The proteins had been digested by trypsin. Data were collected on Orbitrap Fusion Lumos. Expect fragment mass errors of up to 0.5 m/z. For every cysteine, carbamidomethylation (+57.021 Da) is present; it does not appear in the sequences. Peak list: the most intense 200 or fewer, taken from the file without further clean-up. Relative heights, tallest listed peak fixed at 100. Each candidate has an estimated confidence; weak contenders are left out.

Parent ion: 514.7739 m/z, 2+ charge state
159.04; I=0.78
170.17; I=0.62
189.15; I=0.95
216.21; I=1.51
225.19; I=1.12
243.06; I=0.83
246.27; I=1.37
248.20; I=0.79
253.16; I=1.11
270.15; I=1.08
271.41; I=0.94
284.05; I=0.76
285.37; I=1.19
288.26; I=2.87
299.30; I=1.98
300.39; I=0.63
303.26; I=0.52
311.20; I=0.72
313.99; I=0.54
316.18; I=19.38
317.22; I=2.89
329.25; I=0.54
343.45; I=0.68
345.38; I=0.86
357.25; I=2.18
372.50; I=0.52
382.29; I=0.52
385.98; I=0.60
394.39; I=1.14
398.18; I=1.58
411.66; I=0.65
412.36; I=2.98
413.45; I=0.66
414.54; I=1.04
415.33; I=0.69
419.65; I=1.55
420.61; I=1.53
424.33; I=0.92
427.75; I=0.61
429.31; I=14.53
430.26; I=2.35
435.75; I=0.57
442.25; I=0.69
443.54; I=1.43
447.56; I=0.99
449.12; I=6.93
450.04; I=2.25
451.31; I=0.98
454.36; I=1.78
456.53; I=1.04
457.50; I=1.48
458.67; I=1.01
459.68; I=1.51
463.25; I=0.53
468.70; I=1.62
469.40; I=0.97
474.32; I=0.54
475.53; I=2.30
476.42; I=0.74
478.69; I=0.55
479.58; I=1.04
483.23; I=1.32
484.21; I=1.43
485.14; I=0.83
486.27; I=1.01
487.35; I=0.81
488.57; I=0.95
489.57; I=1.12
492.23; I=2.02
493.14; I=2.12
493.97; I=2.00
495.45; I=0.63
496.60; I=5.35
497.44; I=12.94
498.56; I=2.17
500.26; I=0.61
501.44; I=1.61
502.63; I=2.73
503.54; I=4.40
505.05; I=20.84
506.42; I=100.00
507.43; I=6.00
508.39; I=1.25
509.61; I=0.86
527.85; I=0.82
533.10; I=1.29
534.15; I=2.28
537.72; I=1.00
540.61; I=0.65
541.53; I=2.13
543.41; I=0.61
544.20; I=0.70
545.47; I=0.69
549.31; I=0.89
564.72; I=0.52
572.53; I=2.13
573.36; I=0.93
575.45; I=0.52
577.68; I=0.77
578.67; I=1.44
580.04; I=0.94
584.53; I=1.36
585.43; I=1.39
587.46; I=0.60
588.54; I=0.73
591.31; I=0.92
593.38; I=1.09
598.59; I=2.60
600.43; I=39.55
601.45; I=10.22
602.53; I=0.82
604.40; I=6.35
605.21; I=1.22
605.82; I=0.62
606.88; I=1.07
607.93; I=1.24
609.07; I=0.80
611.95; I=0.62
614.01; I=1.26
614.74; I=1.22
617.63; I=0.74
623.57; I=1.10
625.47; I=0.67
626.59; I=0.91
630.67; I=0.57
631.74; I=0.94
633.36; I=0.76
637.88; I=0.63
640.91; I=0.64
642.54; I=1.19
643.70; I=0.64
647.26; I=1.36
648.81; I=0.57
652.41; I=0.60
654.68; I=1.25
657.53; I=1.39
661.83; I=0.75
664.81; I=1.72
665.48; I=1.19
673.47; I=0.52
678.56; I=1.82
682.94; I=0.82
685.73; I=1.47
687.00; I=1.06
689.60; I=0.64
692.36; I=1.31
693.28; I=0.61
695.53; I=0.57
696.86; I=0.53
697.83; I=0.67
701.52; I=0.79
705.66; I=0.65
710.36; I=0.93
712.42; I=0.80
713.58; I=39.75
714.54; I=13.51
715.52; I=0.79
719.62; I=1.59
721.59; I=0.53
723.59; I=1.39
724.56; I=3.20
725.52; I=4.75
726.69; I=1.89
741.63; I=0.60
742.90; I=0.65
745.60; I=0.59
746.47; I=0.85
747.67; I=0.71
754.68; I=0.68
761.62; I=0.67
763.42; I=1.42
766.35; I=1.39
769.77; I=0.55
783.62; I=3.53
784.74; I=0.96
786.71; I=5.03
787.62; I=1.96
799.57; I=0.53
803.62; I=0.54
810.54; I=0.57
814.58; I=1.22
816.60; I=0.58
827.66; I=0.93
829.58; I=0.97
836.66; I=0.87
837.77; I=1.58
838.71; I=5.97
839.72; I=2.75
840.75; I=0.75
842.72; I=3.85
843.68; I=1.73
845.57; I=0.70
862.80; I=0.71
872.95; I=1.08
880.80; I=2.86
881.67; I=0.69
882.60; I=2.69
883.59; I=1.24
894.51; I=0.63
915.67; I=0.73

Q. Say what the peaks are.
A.
503.54 y4
600.43 y5 +P
713.58 y6 +I
842.72 y7 +E
316.18 b2 +WE
429.31 b3 +I
783.62 b6 +PQE
882.60 b7 +V
288.26 a2
430.26 b3 M+1
601.45 y5 M+1
714.54 y6 M+1
784.74 b6 M+1
843.68 y7 M+1
883.59 b7 M+1

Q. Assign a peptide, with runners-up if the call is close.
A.
1. WEIPQEVK (0.99)

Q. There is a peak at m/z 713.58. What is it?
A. Peak at m/z 713.58, assigned y6: the last 6 residues (IPQEVK), charge 1+.

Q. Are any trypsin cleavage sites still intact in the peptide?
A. None were missed.